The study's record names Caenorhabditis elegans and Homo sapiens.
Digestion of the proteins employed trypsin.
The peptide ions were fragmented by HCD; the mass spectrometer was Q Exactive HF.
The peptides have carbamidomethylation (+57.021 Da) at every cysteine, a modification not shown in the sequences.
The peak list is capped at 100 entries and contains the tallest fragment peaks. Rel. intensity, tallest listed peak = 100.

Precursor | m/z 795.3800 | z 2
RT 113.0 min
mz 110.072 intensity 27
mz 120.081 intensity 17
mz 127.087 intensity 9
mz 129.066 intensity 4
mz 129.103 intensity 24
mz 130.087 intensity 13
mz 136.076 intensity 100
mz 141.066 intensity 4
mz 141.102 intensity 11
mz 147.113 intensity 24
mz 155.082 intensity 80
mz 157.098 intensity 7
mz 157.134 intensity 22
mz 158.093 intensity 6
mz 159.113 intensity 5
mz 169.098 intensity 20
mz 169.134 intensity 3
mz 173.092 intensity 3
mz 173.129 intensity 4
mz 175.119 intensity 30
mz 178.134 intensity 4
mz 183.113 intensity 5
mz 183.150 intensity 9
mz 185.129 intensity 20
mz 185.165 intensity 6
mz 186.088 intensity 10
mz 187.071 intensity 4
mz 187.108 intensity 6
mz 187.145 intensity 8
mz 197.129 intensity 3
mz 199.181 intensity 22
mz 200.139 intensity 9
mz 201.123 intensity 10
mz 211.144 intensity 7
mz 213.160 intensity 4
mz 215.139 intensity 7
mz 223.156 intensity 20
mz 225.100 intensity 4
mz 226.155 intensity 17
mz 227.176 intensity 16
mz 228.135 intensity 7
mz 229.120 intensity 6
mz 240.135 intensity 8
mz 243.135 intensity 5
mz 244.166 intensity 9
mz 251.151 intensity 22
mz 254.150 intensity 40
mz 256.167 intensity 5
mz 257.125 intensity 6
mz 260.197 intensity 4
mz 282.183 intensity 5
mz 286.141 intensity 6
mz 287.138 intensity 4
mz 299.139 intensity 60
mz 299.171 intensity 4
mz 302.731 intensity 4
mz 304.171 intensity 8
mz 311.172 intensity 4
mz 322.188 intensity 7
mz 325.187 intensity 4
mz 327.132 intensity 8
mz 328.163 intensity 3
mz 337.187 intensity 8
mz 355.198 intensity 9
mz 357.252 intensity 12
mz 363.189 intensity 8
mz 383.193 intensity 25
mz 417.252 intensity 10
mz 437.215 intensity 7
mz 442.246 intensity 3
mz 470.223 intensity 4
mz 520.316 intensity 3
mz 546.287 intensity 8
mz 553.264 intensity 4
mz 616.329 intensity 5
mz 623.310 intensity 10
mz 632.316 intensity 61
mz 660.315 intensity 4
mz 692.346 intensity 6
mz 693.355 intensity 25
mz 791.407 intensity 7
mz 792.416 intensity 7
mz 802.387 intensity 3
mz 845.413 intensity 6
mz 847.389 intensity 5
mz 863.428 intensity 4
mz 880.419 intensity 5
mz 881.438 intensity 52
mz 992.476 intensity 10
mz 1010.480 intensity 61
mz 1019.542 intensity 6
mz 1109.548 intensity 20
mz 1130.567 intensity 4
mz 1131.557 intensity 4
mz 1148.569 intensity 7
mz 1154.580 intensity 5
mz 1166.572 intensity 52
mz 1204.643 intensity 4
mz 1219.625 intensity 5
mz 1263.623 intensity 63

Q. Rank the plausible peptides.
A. YYPGVESTFEIER (prob. 99%)

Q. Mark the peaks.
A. 136.08 [immonium Y], 155.08 [internal PG], 1263.62 [y11], 632.32 [y11 2+], 1010.48 [y8], 299.14 [a2], 1166.57 [y10], 881.44 [y7], 254.15 [internal PGV], 175.12 [y1], 693.36 [y5], 383.19 [internal PGVE], 129.10 [internal GV-CO], 1109.55 [y9], 120.08 [immonium F], 201.12 [internal VE-CO], 623.31 [y11-H2O 2+], 992.48 [y8-H2O], 127.09 [internal PG-CO], 546.29 [y4], 327.13 [b2], 157.10 [internal GV], 215.14 [internal EI-CO], 1148.57 [y10-H2O], 158.09 [y1-NH3], 229.12 [internal VE], 286.14 [internal GVE], 243.14 [internal EI], 863.43 [y7-H2O], 470.22 [internal PGVES], 287.14 [y2-NH3]

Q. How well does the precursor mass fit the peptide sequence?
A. theoretical_mz=795.3777; error=+2.8 ppm.

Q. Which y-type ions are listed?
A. y1, y4, y5, y7, y8, y9, y10 and y11.